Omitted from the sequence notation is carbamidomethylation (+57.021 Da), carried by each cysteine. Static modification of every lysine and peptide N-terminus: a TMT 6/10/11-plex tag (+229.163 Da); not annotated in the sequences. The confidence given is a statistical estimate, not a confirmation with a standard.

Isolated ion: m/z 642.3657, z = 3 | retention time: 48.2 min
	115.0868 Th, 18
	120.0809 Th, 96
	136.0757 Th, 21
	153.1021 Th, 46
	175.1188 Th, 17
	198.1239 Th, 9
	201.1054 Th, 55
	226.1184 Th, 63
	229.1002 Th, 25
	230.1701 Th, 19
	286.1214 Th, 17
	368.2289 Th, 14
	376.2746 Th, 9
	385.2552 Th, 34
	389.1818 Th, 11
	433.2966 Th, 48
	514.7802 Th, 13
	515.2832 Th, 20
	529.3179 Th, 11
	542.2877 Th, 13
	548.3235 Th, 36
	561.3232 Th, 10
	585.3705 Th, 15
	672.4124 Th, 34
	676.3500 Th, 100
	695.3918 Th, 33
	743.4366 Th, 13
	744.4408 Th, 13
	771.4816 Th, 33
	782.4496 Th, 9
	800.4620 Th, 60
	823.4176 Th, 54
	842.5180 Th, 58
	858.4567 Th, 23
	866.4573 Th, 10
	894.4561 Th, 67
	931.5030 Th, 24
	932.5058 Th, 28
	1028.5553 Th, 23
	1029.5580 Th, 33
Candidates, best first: {"LISEVAPQYFDGK": 0.99}
Molecular formula: C84[13C]8H143N17[15N]2O25
Calculated mass: 1924.0712 Da
Precursor error: +2.1 ppm
Bonds covered: 8 of 12
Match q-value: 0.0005
From protein: Tripartite tricarboxylate transporter substrate binding protein (DQK91_02585, A0A6P1ZQS4)
Organism: Oceanidesulfovibrio marinus
Precursor neutral mass: 1924.075 Da
Stretches of unproven order: L1-E4, P7-Q8
Matched peaks:
	115.0868 Th, 18 (?)
	120.0809 Th, 96 (F immonium)
	136.0757 Th, 21 (Y immonium)
	153.1021 Th, 46 (?)
	175.1188 Th, 17 (?)
	198.1239 Th, 9 (?)
	201.1054 Th, 55 (?)
	226.1184 Th, 63 (?)
	229.1002 Th, 25 (?)
	230.1701 Th, 19 (whole tag)
	286.1214 Th, 17 (?)
	368.2289 Th, 14 (?)
	376.2746 Th, 9 (y1)
	385.2552 Th, 34 (?)
	389.1818 Th, 11 (internal PQY)
	433.2966 Th, 48 (y2)
	514.7802 Th, 13 (?)
	515.2832 Th, 20 (?)
	529.3179 Th, 11 (?)
	542.2877 Th, 13 (y7^2)
	548.3235 Th, 36 (y3)
	561.3232 Th, 10 (?)
	585.3705 Th, 15 (?)
	672.4124 Th, 34 (b4)
	676.3500 Th, 100 (?)
	695.3918 Th, 33 (y4)
	743.4366 Th, 13 (?)
	744.4408 Th, 13 (?)
	771.4816 Th, 33 (b5)
	782.4496 Th, 9 (?)
	800.4620 Th, 60 (?)
	823.4176 Th, 54 (?)
	842.5180 Th, 58 (b6)
	858.4567 Th, 23 (y5)
	866.4573 Th, 10 (?)
	894.4561 Th, 67 (?)
	931.5030 Th, 24 (?)
	932.5058 Th, 28 (?)
	1028.5553 Th, 23 (?)
	1029.5580 Th, 33 (?)

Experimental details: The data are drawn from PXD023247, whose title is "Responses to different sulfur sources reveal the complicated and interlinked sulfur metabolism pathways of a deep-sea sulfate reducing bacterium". This one is from Oceanidesulfovibrio marinus. Sample conditions: run type: fraction series; strain: CS1; material: cells. Peptides were generated by digestion with trypsin. Tandem mass spectra were obtained on Q Exactive Plus by means of HCD fragmentation.